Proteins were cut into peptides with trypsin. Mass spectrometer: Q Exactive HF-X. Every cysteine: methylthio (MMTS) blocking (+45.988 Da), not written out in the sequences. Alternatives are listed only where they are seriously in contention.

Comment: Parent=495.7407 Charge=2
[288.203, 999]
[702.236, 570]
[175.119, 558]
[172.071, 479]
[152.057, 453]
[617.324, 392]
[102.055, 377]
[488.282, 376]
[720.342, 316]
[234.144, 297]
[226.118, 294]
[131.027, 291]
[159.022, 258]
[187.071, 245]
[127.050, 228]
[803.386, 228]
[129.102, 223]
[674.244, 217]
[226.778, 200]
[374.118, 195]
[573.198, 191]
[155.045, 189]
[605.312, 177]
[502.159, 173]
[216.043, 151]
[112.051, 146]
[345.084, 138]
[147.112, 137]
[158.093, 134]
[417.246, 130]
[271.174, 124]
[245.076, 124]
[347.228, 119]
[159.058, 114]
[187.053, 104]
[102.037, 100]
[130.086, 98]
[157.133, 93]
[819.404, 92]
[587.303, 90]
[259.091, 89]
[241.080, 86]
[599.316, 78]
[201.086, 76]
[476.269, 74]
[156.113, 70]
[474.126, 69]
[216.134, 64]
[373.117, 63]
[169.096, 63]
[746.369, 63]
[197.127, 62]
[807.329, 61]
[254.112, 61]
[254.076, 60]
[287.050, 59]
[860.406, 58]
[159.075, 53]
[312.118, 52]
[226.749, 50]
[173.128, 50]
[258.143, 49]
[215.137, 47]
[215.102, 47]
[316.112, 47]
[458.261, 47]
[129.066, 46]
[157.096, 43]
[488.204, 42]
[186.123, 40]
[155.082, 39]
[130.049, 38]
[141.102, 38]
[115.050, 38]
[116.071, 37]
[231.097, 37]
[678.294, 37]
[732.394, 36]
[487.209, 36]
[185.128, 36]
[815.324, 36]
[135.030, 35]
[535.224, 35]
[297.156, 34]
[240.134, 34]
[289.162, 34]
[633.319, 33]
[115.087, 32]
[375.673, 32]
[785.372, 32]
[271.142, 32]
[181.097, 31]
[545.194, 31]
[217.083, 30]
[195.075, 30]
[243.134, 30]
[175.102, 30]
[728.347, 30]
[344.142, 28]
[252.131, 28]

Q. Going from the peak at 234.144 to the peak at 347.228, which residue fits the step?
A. Gap of 113.084 observed, consistent with residue mass 113.084 for leucine or isoleucine (L/I).

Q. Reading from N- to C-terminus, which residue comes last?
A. Lysine, K.

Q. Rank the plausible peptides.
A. GNVDEELSK
Match confidence: 0.99

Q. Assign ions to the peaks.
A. imm(E) at 102.055 | y1-H2O at 129.102 | y1-NH3 at 130.086 | y1 at 147.112 | b2-NH3 at 155.045 | b2 at 172.071 | y2-H2O at 216.134 | y2 at 234.144 | b3-NH3 at 254.112 | b3 at 271.142 | y3 at 347.228 | y4-H2O at 458.261 | y4 at 476.269 | y5-H2O at 587.303 | y5 at 605.312 | y6 at 720.342 | y7 at 819.404

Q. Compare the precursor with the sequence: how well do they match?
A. Expected m/z 495.7406; deviation +0.3 ppm.

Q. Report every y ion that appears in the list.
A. y1, y2, y3, y4, y5, y6 and y7.